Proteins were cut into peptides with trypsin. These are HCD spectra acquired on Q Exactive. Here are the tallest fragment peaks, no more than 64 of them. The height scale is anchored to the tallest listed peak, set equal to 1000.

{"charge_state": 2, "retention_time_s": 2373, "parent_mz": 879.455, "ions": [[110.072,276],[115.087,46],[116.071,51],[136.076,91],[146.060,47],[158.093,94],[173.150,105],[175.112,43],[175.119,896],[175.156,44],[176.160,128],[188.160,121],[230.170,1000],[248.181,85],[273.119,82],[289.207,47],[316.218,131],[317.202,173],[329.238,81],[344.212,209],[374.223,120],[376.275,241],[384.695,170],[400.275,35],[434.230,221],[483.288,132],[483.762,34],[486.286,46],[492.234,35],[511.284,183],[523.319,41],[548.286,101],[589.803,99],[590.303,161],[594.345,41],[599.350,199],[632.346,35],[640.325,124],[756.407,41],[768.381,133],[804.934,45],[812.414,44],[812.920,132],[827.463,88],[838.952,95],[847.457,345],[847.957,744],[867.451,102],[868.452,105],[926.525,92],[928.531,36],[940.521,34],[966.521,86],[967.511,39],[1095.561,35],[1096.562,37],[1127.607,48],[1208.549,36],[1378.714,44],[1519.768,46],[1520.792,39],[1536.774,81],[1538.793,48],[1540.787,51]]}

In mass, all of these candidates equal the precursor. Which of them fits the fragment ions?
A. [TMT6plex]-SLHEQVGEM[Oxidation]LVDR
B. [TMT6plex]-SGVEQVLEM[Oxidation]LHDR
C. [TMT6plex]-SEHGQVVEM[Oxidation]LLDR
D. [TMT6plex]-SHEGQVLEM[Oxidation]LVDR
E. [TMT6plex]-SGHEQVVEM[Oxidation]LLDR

[TMT6plex]-SGHEQVVEM[Oxidation]LLDR, option E. b and y ions matched in the spectrum: 2 for A, 3 for B, 10 for C, 6 for D and 12 for E.

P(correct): 0.99
Ion assignments: tag ion 230.170, y1 175.119, prec-CH4SO++ 847.457, imm H 110.072, b6++ 434.230, y5-CH4SO 599.350, b3 511.284, b1 317.202, b5 768.381, a3 483.288, b4 640.325, b2 374.223, b6 isotope 868.452, b6 867.451, b8++ 548.286, y1-NH3 158.093, y8-CH4SO 926.525, y7-CH4SO 827.463, b7 966.521, y2-NH3 273.119, a1 289.207, b8 isotope 1096.562, b8 1095.561, b7++ 483.762